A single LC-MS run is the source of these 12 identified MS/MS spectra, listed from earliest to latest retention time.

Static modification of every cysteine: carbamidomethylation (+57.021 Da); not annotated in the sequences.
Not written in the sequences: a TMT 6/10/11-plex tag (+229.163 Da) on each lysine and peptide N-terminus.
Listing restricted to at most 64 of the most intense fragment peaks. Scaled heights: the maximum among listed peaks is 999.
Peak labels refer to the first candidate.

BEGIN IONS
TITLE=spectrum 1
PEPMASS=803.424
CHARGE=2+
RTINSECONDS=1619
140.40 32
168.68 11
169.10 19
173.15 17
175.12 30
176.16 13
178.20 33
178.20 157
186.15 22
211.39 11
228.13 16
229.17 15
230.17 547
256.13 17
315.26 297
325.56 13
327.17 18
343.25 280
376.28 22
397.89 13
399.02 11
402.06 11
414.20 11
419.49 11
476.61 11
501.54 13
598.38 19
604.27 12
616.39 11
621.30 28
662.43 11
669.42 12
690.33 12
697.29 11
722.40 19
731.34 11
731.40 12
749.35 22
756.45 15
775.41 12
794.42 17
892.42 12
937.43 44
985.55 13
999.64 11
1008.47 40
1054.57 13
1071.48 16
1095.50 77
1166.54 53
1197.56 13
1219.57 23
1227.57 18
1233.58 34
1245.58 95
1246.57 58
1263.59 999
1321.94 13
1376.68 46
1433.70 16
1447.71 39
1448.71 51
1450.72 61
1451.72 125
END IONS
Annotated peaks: [(175.12, "y1 +R"), (621.30, "y6"), (749.35, "y7 +Q"), (937.43, "y9 +ST"), (1008.47, "y10 +A"), (1095.50, "y11 +S"), (1166.54, "y12 +A"), (1263.59, "y13 +P"), (343.25, "b1 +I"), (598.38, "b4 +PAS"), (669.42, "b5 +A"), (756.45, "b6 +S"), (985.55, "b8 +TQ"), (604.27, "y6-NH3"), (731.34, "y7-H2O"), (1245.58, "y13-H2O"), (1246.57, "y13-NH3"), (1054.57, "b9-H2O"), (315.26, "a1"), (794.42, "p-H2O 2+"), (169.10, "int(PA)"), (256.13, "int(PAS)"), (327.17, "int(PASA)"), (414.20, "int(PASAS)"), (230.17, "intact tag")]
Putative peptide: IPASASTQSQGSSR
Confidence: high, 99%
Chemical formula: C62[13C]4H113N20[15N]O25 | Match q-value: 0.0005

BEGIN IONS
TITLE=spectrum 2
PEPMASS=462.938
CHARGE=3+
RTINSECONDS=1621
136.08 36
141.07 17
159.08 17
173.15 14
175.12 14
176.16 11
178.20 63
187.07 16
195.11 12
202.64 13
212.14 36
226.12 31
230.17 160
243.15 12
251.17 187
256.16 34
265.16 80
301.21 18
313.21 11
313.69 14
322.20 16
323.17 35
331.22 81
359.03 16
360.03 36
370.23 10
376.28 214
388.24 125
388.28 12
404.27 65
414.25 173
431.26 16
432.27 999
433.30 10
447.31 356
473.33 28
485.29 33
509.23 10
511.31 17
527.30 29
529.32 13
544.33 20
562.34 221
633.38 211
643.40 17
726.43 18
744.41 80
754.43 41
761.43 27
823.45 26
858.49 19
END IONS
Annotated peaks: [(376.28, "y1 +K"), (447.31, "y2 +A"), (562.34, "y3 +D"), (633.38, "y4 +A"), (761.43, "y5 +Q"), (858.49, "y6 +P"), (331.22, "b1 +T"), (432.27, "b2 +T"), (529.32, "b3 +P"), (754.43, "b5 +PQ"), (544.33, "y3-H2O"), (744.41, "y5-NH3"), (414.25, "b2-H2O"), (511.31, "b3-H2O"), (404.27, "a2"), (726.43, "a5"), (159.08, "int(AD-CO)"), (187.07, "int(AD)"), (195.11, "int(PP)"), (226.12, "int(PQ)"), (323.17, "int(PPQ)"), (509.23, "int(PPQAD)"), (230.17, "intact tag")]
Putative peptide: TTPPQADAK
Confidence: high, 99%
Chemical formula: C55[13C]8H105N13[15N]2O19 | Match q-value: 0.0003

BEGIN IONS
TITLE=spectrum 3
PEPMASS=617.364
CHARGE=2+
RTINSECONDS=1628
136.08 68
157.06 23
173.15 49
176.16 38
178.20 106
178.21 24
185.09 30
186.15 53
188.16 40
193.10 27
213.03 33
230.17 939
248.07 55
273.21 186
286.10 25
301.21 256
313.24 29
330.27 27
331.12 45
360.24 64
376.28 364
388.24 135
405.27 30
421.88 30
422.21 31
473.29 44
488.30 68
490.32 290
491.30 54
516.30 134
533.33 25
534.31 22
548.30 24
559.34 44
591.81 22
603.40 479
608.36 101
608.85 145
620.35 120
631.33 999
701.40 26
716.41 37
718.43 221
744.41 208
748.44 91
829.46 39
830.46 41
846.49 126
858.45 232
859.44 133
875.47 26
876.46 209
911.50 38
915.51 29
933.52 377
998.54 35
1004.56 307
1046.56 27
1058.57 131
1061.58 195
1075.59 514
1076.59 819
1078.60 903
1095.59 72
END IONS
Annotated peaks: [(376.28, "y1 +K"), (490.32, "y2 +N"), (603.40, "y3 +I"), (718.43, "y4 +D"), (846.49, "y5 +Q"), (933.52, "y6 +S"), (301.21, "b1 +A"), (388.24, "b2 +S"), (516.30, "b3 +Q"), (631.33, "b4 +D"), (744.41, "b5 +I"), (858.45, "b6 +N"), (473.29, "y2-NH3"), (701.40, "y4-NH3"), (829.46, "y5-NH3"), (915.51, "y6-H2O"), (273.21, "a1"), (360.24, "a2"), (488.30, "a3"), (716.41, "a5"), (830.46, "a6"), (608.36, "p-H2O 2+"), (608.85, "p-NH3 2+"), (331.12, "int(SQD)"), (230.17, "intact tag")]
Putative peptide: ASQDINK
Confidence: high, 99%
Chemical formula: C47[13C]8H94N12[15N]2O17 | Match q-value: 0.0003

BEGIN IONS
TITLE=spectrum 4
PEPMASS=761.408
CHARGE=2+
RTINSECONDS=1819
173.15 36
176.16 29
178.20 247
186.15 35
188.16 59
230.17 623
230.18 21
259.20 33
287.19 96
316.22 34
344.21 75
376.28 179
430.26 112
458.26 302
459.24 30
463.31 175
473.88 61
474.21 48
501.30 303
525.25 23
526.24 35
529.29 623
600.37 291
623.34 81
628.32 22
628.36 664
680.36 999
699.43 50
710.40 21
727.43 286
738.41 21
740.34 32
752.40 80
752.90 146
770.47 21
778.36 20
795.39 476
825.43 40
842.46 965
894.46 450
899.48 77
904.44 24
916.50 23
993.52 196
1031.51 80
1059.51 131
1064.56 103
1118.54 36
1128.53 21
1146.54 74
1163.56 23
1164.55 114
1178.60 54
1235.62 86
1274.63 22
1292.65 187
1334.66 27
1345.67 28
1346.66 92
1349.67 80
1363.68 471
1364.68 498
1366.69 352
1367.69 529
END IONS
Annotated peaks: [(376.28, "y1 +K"), (463.31, "y2 +S"), (623.34, "y3 +C"), (680.36, "y4 +G"), (795.39, "y5 +D"), (894.46, "y6 +V"), (993.52, "y7 +V"), (1064.56, "y8 +A"), (1178.60, "y9 +N"), (1235.62, "y10 +G"), (287.19, "b1 +G"), (344.21, "b2 +G"), (458.26, "b3 +N"), (529.29, "b4 +A"), (628.36, "b5 +V"), (727.43, "b6 +V"), (842.46, "b7 +D"), (899.48, "b8 +G"), (1059.51, "b9 +C"), (1146.54, "b10 +S"), (778.36, "y5-NH3"), (710.40, "b6-NH3"), (825.43, "b7-NH3"), (1128.53, "b10-H2O"), (259.20, "a1"), (316.22, "a2"), (430.26, "a3"), (501.30, "a4"), (600.37, "a5"), (699.43, "a6"), (1031.51, "a9"), (1118.54, "a10"), (752.40, "p-H2O 2+"), (752.90, "p-NH3 2+"), (230.17, "intact tag")]
Putative peptide: GGNAVVDGCSK
Confidence: high, 99%
Chemical formula: C57[13C]8H110N16[15N]2O21S | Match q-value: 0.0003

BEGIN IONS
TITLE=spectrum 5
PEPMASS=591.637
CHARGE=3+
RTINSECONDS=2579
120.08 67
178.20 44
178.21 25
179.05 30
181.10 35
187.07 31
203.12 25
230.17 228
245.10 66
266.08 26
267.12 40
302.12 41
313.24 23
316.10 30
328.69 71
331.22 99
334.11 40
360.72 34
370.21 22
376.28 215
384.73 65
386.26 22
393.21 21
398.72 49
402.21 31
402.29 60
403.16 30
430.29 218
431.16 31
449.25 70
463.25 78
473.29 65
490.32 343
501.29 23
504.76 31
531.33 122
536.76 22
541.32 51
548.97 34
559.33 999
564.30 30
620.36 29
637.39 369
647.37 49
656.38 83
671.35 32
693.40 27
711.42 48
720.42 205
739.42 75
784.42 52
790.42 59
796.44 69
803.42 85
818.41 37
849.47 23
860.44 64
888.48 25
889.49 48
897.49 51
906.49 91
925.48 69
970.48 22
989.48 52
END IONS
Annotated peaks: [(376.28, "y1 +K"), (490.32, "y2 +N"), (637.39, "y3 +F"), (784.42, "y4 +M(+15.99)"), (970.48, "y6 +GE"), (331.22, "b1 +T"), (430.29, "b2 +V"), (559.33, "b3 +E"), (656.38, "b4 +P"), (803.42, "b5 +M(+15.99)"), (860.44, "b6 +G"), (989.48, "b7 +E"), (473.29, "y2-NH3"), (620.36, "y3-NH3"), (720.42, "y4-CH4SO"), (849.47, "y5-CH4SO"), (906.49, "y6-CH4SO"), (541.32, "b3-H2O"), (739.42, "b5-CH4SO"), (796.44, "b6-CH4SO"), (925.48, "b7-CH4SO"), (402.29, "a2"), (531.33, "a3"), (187.07, "int(GE)"), (245.10, "int(PM(+15.99))"), (302.12, "int(PM(+15.99)G)"), (316.10, "int(M(+15.99)GE-H2O)"), (334.11, "int(M(+15.99)GE)"), (431.16, "int(EPM(+15.99)G)"), (120.08, "imm F"), (230.17, "intact tag")]
Putative peptide: TVEPM(+15.99)GEM(+15.99)FNK
Confidence: high, 99%
Chemical formula: C71[13C]8H127N15[15N]2O24S2 | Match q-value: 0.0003

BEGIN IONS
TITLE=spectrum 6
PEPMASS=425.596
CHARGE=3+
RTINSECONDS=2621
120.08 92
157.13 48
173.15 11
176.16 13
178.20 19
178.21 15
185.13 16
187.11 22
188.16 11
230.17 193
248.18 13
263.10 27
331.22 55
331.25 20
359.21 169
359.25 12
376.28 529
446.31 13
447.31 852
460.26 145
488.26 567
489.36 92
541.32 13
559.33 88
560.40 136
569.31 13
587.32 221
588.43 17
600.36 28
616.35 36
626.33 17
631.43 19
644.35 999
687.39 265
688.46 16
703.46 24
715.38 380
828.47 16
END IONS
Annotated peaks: [(376.28, "y1 +K"), (447.31, "y2 +A"), (560.40, "y3 +L"), (631.43, "y4 +A"), (688.46, "y5 +G"), (359.21, "b1 +E"), (488.26, "b2 +E"), (587.32, "b3 +V"), (644.35, "b4 +G"), (715.38, "b5 +A"), (828.47, "b6 +L"), (359.25, "y1-NH3"), (569.31, "b3-H2O"), (626.33, "b4-H2O"), (331.22, "a1"), (460.26, "a2"), (559.33, "a3"), (616.35, "a4"), (687.39, "a5"), (157.13, "int(AL-CO)"), (185.13, "int(AL)"), (230.17, "intact tag")]
Putative peptide: EEVGALAK
Confidence: high, 99%
Chemical formula: C51[13C]8H101N11[15N]2O17 | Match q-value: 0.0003

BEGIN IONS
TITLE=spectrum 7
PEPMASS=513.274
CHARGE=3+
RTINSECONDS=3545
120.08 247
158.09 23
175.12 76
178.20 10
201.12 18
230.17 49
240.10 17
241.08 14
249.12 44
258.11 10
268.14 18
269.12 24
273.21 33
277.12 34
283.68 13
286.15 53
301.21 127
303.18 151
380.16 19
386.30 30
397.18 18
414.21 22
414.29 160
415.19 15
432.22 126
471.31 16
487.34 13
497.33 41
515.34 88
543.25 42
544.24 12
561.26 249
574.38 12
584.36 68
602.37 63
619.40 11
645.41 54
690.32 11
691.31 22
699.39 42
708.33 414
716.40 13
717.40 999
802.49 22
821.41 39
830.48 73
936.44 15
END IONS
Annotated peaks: [(175.12, "y1 +R"), (303.18, "y2 +Q"), (432.22, "y3 +E"), (561.26, "y4 +E"), (708.33, "y5 +F"), (821.41, "y6 +I"), (936.44, "y7 +D"), (301.21, "b1 +A"), (414.29, "b2 +L"), (515.34, "b3 +T"), (602.37, "b4 +S"), (717.40, "b5 +D"), (830.48, "b6 +I"), (158.09, "y1-NH3"), (286.15, "y2-NH3"), (414.21, "y3-H2O"), (415.19, "y3-NH3"), (543.25, "y4-H2O"), (544.24, "y4-NH3"), (690.32, "y5-H2O"), (691.31, "y5-NH3"), (497.33, "b3-H2O"), (584.36, "b4-H2O"), (699.39, "b5-H2O"), (273.21, "a1"), (386.30, "a2"), (487.34, "a3"), (574.38, "a4"), (802.49, "a6"), (240.10, "int(EQ-H2O)"), (249.12, "int(FE-CO)"), (258.11, "int(EQ)"), (277.12, "int(FE)"), (120.08, "imm F"), (230.17, "intact tag")]
Putative peptide: ALTSDIFEEQR
Confidence: high, 99%
Chemical formula: C64[13C]4H109N16[15N]O23 | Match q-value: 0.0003

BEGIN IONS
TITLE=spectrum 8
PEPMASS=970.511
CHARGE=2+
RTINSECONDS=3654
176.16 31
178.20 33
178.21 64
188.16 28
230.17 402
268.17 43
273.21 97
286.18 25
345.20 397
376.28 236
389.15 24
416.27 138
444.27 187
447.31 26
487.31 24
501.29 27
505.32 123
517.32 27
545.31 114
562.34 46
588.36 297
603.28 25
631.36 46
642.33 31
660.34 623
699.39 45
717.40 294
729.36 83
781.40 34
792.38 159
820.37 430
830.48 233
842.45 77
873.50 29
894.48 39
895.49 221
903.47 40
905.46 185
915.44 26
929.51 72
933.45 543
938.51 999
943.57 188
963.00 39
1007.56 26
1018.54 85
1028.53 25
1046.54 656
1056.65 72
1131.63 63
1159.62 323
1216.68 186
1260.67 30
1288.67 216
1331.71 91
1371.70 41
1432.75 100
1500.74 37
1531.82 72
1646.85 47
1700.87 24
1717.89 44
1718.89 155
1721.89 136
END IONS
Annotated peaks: [(376.28, "y1 +K"), (505.32, "y2 +E"), (781.40, "y4 +EM(+15.99)"), (894.48, "y5 +I"), (1007.56, "y6 +L"), (345.20, "b1 +D"), (444.27, "b2 +V"), (545.31, "b3 +T"), (660.34, "b4 +D"), (820.37, "b5 +C"), (933.45, "b6 +L"), (1046.54, "b7 +L"), (1159.62, "b8 +I"), (1288.67, "b9 +E"), (487.31, "y2-H2O"), (588.36, "y3-CH4SO"), (717.40, "y4-CH4SO"), (830.48, "y5-CH4SO"), (943.57, "y6-CH4SO"), (1056.65, "y7-CH4SO"), (1216.68, "y8-CH4SO"), (1331.71, "y9-CH4SO"), (1432.75, "y10-CH4SO"), (1531.82, "y11-CH4SO"), (642.33, "b4-H2O"), (915.44, "b6-H2O"), (1028.53, "b7-H2O"), (1371.70, "b10-CH4SO"), (1500.74, "b11-CH4SO"), (416.27, "a2"), (517.32, "a3"), (792.38, "a5"), (905.46, "a6"), (1018.54, "a7"), (1131.63, "a8"), (1260.67, "a9"), (938.51, "p-CH4SO 2+"), (389.15, "int(DCL)"), (230.17, "intact tag")]
Putative peptide: DVTDCLLIEM(+15.99)EK
Confidence: high, 99%
Chemical formula: C77[13C]8H144N16[15N]2O28S2 | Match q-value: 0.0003

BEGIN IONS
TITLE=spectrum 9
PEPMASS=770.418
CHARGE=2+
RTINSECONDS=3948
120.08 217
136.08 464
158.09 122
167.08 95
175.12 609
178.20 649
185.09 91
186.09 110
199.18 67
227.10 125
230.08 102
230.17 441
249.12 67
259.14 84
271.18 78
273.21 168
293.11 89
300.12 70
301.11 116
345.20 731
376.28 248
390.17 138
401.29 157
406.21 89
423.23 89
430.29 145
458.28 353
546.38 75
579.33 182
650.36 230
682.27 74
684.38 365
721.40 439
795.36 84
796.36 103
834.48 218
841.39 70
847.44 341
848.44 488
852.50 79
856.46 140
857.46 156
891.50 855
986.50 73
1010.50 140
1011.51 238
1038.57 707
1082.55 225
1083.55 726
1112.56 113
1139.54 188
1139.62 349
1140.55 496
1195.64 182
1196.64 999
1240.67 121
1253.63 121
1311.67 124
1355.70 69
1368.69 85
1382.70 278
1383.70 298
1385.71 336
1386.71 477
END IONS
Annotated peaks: [(175.12, "y1 +R"), (401.29, "y3 +LI"), (856.46, "y6 +YYE"), (1082.55, "y8 +PE"), (1195.64, "y9 +L"), (345.20, "b1 +D"), (458.28, "b2 +L"), (684.38, "b4 +PE"), (847.44, "b5 +Y"), (1010.50, "b6 +Y"), (1139.54, "b7 +E"), (158.09, "y1-NH3"), (271.18, "y2-NH3"), (430.29, "a2"), (390.17, "int(PEY)"), (682.27, "int(PEYYE)"), (795.36, "int(PEYYEL)"), (136.08, "imm Y"), (230.17, "intact tag")]
Putative peptide: DLPEYYELIR
Confidence: high, 99%
Chemical formula: C69[13C]4H111N14[15N]O21 | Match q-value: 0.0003

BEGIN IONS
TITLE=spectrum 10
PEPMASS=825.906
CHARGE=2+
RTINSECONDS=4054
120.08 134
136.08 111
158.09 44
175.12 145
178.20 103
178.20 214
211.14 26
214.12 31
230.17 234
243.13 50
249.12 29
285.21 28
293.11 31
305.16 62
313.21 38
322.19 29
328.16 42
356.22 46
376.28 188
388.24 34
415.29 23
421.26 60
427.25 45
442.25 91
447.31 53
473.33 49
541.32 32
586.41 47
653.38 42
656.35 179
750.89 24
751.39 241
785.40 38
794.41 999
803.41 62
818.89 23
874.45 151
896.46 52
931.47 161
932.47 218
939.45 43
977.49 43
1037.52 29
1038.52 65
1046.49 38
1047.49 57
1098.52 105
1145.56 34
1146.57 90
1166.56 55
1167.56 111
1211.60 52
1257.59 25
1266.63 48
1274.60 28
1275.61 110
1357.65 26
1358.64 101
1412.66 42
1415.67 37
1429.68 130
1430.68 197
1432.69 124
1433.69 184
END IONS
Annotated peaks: [(175.12, "y1 +R"), (322.19, "y2 +F"), (421.26, "y3 +V"), (931.47, "y7"), (1046.49, "y8 +D"), (1145.56, "y9 +V"), (1274.60, "y10 +E"), (158.09, "y1-NH3"), (305.16, "y2-NH3"), (442.25, "b2-CH4SO"), (541.32, "b3-CH4SO"), (656.35, "b4-CH4SO"), (803.41, "b5-CH4SO"), (874.45, "b6-CH4SO"), (1037.52, "b7-CH4SO"), (1166.56, "b8-CH4SO"), (120.08, "imm F"), (136.08, "imm Y"), (230.17, "intact tag")]
Putative peptide: M(+15.99)EVDFAYEVFR
Confidence: fairly high, 90%
Chemical formula: C73[13C]4H112N15[15N]O22S | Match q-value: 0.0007

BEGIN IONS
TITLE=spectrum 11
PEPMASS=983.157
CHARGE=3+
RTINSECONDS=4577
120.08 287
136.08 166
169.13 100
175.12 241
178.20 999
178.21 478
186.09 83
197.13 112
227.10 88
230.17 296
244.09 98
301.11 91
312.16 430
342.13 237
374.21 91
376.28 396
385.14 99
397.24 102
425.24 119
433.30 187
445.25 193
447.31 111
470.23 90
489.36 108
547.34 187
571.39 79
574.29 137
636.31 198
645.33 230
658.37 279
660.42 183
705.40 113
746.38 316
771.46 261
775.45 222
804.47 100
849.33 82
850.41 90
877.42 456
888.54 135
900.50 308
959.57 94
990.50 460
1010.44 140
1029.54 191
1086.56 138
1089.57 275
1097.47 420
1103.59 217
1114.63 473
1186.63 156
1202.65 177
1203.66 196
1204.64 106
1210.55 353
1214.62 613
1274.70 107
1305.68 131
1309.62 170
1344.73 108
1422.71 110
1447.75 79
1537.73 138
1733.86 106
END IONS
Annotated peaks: [(175.12, "y1 +R"), (636.31, "y5"), (850.41, "y7 +VD"), (1010.44, "y8 +C"), (1097.47, "y9 +S"), (1210.55, "y10 +L"), (1309.62, "y11 +V"), (1422.71, "y12 +L"), (1537.73, "y13 +D"), (1733.86, "y15 +PV"), (658.37, "b5"), (771.46, "b6 +L"), (900.50, "b7 +E"), (1029.54, "b8 +E"), (1086.56, "b9 +G"), (1214.62, "b10 +Q"), (1186.63, "a10"), (312.16, "int(PVD)"), (425.24, "int(PVDL)"), (120.08, "imm F"), (230.17, "intact tag")]
Putative peptide: ISNGGLEEGQPVDLVLSCVDNFEAR
Confidence: high, 99%
Chemical formula: C123[13C]4H204N33[15N]O44S | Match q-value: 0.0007

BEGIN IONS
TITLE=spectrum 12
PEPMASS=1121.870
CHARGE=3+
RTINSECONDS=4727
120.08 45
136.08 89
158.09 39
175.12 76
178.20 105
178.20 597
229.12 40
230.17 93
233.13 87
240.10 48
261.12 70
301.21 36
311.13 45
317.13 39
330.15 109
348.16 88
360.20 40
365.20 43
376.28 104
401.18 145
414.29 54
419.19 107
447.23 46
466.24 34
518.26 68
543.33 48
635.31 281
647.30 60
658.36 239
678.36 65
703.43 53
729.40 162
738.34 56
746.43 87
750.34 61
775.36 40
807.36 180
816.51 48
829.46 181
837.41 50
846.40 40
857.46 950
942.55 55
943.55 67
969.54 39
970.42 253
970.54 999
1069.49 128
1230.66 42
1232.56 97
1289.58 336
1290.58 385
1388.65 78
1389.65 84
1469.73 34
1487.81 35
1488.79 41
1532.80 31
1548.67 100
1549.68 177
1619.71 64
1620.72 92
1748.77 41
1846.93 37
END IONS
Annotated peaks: [(175.12, "y1 +R"), (360.20, "y3 +GQ"), (447.23, "y4 +S"), (635.31, "y6 +ST"), (750.34, "y7 +D"), (807.36, "y8 +G"), (970.42, "y9 +Y"), (1069.49, "y10 +V"), (1232.56, "y11 +Y"), (1289.58, "y12 +G"), (1388.65, "y13 +V"), (1548.67, "y14 +C"), (1619.71, "y15 +A"), (301.21, "b1 +A"), (414.29, "b2 +L"), (543.33, "b3 +E"), (658.36, "b4 +D"), (729.40, "b5 +A"), (857.46, "b6 +Q"), (970.54, "b7 +I"), (1230.66, "b9 +PY"), (158.09, "y1-NH3"), (829.46, "a6"), (942.55, "a7"), (229.12, "int(VE)"), (233.13, "int(PY-CO)"), (261.12, "int(PY)"), (317.13, "int(CVG)"), (330.15, "int(PYS-H2O)"), (348.16, "int(PYS)"), (419.19, "int(PYSA)"), (518.26, "int(PYSAV)"), (647.30, "int(PYSAVE)"), (136.08, "imm Y"), (230.17, "intact tag"), (1290.58, "y12 M+1"), (1389.65, "y13 M+1"), (1549.68, "y14 M+1"), (1620.72, "y15 M+1")]
Putative peptide: ALEDAQIPYSAVEQACVGYVYGDSTSGQR
Confidence: high, 99%
Chemical formula: C142[13C]4H224N37[15N]O51S | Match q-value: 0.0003

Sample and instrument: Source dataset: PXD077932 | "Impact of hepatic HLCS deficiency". Sample origin: Mus musculus. Sample conditions: run type: fraction series; material: liver; genotype: Hlcs floxed; time: 24 h fasted; tmt mix: eGFP-injected control and iCre-injected Hlcs liver knockout; fraction: 15. For digestion, trypsin was used. The instrument was Orbitrap Fusion Lumos, and the fragmentation method was HCD.